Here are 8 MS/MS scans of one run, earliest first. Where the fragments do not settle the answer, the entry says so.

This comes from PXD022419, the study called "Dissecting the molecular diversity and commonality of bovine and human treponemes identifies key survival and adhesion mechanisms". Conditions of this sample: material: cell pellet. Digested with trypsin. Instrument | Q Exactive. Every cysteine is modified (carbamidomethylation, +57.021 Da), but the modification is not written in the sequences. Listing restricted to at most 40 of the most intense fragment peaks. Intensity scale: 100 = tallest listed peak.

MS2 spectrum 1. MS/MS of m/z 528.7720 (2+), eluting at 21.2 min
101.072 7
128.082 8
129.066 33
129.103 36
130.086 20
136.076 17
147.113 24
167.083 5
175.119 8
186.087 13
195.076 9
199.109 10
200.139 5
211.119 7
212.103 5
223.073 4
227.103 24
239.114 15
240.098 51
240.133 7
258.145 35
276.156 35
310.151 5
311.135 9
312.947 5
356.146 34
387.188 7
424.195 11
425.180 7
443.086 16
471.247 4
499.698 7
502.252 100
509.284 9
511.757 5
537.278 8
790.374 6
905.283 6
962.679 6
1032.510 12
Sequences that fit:
  QQANIPEEK [probable]
Fragment ions:
101.072,a_1
129.103,y_1-H2O
130.086,y_1-NH3
147.113,y_1
186.087,internal-AN
199.109,internal-PE-CO
227.103,internal-PE
239.114,b_2-H2O
240.098,b_2-NH3
258.145,y_2-H2O
276.156,y_2
310.151,b_3-H2O
311.135,b_3-NH3
356.146,internal-PEE
387.188,y_3-H2O
424.195,b_4-H2O
425.180,b_4-NH3
502.252,y_4
537.278,b_5-H2O

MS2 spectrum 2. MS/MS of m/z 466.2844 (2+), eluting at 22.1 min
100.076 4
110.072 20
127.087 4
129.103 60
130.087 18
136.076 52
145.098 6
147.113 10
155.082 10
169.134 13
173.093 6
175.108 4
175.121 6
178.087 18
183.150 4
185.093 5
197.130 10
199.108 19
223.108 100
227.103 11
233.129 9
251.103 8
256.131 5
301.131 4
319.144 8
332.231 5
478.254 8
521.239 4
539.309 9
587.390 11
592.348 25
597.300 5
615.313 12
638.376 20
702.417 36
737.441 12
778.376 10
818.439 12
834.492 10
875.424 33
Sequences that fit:
  TKDSVILR [probable]
Fragment ions:
175.121,y_1
587.390,y_5
702.417,y_6

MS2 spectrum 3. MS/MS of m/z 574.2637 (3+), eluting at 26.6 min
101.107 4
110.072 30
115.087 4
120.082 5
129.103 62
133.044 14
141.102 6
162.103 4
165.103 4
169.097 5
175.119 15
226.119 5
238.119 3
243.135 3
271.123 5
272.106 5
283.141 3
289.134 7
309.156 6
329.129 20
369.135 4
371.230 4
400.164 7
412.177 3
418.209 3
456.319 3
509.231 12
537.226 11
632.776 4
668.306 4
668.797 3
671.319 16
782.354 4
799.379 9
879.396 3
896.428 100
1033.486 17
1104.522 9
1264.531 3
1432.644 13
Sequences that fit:
  KCPACAHPQGYFER [confident]
Fragment ions:
101.107,a_1
110.072,immonium H
120.082,immonium F
133.044,immonium C(cam)
141.102,internal-PA-CO
169.097,internal-PA
175.119,y_1
226.119,y_3 2+
271.123,b_2-H2O
272.106,b_2-NH3
283.141,internal-PQG
289.134,b_2
329.129,internal-CPA
369.135,internal-CAH
400.164,internal-PACA
537.226,internal-PACAH
632.776,y_10 2+
668.306,y_11 2+
671.319,y_5
782.354,y_6-NH3
799.379,y_6
879.396,y_7-NH3
896.428,y_7
1033.486,y_8
1104.522,y_9
1432.644,y_12

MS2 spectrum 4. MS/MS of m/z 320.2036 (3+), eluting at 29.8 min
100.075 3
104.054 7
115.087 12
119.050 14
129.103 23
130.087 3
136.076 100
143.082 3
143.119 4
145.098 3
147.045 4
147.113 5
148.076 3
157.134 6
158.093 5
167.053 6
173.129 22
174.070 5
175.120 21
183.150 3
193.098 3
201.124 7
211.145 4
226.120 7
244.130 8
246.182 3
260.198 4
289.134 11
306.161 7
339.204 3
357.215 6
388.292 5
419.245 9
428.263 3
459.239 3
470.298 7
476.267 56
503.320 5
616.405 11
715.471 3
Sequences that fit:
  AATVLDKIK [confident]
Fragment ions:
115.087,a_2
129.103,y_1-H2O
130.087,y_1-NH3
143.082,b_2
147.113,y_1
226.120,b_3-H2O
244.130,b_3
260.198,y_2
388.292,y_3
503.320,y_4
616.405,y_5
715.471,y_6

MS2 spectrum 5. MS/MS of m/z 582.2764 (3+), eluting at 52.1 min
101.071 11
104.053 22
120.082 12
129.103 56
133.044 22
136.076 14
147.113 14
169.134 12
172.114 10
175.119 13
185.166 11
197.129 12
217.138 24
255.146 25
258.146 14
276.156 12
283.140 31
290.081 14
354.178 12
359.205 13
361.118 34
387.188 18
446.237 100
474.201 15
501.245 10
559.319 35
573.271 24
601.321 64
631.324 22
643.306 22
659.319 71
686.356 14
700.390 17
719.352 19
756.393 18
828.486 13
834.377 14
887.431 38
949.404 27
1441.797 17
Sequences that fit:
  NGGNLGSTGSVAYMFNR [possible]
Fragment ions:
104.053,immonium M
120.082,immonium F
136.076,immonium Y
175.119,y_1
573.271,y_10 2+
Likely interfering peptide: MIREEIDPGQAFIKVPVEEK (4+, m/z 582.81): y_1 147.113, y_2 276.156, y_5 601.321, b_5 659.319, y_6 700.390, y_7 828.486, b_7 887.431, y_13 1441.797

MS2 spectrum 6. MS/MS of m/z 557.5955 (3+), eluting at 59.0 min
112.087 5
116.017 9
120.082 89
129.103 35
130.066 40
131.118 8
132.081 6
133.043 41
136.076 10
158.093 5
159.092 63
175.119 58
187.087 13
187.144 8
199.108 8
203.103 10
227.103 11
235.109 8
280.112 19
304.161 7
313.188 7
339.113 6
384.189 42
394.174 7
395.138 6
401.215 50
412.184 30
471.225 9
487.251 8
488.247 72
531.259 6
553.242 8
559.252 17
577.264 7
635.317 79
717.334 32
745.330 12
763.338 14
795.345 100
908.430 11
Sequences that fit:
  EGKDFWLCFSPER [confident]
Fragment ions:
112.087,immonium R-NH3
120.082,immonium F
133.043,immonium C(cam)
158.093,y_1-NH3
159.092,immonium W
175.119,y_1
199.108,internal-PE-CO
227.103,internal-PE
235.109,internal-FS
304.161,y_2
384.189,y_3-NH3
395.138,internal-CFS
401.215,y_3
412.184,b_4-H2O
471.225,y_4-NH3
488.247,y_4
559.252,b_5-H2O
577.264,b_5
635.317,y_5
745.330,b_6-H2O
763.338,b_6
795.345,y_6
908.430,y_7

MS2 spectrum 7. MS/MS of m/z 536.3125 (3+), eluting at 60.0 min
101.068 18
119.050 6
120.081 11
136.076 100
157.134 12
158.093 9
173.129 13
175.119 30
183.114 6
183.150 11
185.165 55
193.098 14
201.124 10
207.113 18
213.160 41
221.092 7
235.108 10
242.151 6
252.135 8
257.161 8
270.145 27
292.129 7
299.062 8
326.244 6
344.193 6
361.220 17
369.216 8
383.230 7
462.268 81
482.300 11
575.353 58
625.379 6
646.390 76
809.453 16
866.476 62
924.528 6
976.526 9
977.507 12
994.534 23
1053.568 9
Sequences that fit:
  VLLSSIQGYAITSVR [confident]
Fragment ions:
136.076,immonium Y
158.093,y_1-NH3
173.129,internal-LS-CO
175.119,y_1
183.114,internal-LS-H2O
185.165,a_2
193.098,internal-GY-CO
201.124,internal-LS
207.113,internal-YA-CO
213.160,b_2
221.092,internal-GY
235.108,internal-YA
242.151,internal-IQ
257.161,y_2-NH3
292.129,internal-GYA
326.244,b_3
344.193,y_3-NH3
361.220,y_3
462.268,y_4
482.300,b_5-H2O
575.353,y_5
646.390,y_6
809.453,y_7
866.476,y_8
976.526,y_9-H2O
977.507,y_9-NH3
994.534,y_9

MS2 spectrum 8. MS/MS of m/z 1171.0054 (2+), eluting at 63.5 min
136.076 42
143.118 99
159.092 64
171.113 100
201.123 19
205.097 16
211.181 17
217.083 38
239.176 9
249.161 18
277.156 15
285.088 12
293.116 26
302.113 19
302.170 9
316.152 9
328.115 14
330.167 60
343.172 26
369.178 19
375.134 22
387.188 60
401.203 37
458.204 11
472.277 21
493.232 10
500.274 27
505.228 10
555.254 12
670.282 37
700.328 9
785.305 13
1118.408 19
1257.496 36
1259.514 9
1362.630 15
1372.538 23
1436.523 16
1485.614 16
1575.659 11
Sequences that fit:
  AVTDLYEIDARDPDDM[+15.9949]ADNW [probable]
Fragment ions:
136.076,immonium Y
143.118,a_2
159.092,immonium W
171.113,b_2
201.123,internal-VT
205.097,y_1
217.083,internal-TD
249.161,internal-LY-CO
277.156,internal-LY
293.116,internal-YE
302.113,y_2-NH3
316.152,internal-VTD
328.115,internal-DPD
330.167,internal-TDL
343.172,internal-DAR
369.178,b_4-H2O
387.188,b_4
472.277,a_5
493.232,internal-TDLY
500.274,b_5
1362.630,b_12
1372.538,y_12-CH4SO
1436.523,y_12